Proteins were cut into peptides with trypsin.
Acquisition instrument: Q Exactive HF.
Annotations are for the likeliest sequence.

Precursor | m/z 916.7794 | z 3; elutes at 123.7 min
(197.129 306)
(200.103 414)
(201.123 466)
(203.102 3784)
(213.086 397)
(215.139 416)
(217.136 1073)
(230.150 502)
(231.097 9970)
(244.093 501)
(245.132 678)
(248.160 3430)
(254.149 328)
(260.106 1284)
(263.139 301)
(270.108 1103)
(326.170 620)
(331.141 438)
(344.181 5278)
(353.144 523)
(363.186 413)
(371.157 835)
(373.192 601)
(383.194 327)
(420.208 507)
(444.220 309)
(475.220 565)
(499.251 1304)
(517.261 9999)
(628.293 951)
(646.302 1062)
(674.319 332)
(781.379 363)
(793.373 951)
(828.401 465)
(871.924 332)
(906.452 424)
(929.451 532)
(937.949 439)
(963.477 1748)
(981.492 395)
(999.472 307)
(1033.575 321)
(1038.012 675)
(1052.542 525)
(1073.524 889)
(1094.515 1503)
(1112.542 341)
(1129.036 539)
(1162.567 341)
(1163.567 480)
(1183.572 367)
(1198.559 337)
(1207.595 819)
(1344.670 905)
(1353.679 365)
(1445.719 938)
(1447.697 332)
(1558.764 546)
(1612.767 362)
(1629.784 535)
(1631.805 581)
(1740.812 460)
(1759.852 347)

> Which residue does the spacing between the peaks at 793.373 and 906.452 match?
Spacing 113.079 -> leucine or isoleucine (L/I), residue mass 113.084.

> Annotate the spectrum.
200.103 int(QA)
201.123 int(SL)
203.102 a2
213.086 b2-H2O
217.136 int(LM-CO)
230.150 y2-H2O
231.097 b2
244.093 int(DQ)
245.132 int(LM)
248.160 y2
260.106 int(MQ)
270.108 int(PGD)
326.170 b3-H2O
331.141 int(MQA)
344.181 b3
363.186 y3
371.157 int(PGDT)
373.192 int(LMQ)
420.208 y4
475.220 b4
499.251 y5-H2O
517.261 y5
628.293 y6-H2O
646.302 y6
674.319 b6
793.373 y7
871.924 y16-NH3^2
906.452 y8
937.949 y17^2
963.477 y9
1038.012 y19^2
1073.524 y20^2
1094.515 y10
1129.036 y21-NH3^2
1207.595 y11
1344.670 y12
1445.719 y13
1631.805 y15
1759.852 y16

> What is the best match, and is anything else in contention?
TELMQASLDQSVTHLMGLFEPGDTK - 0.99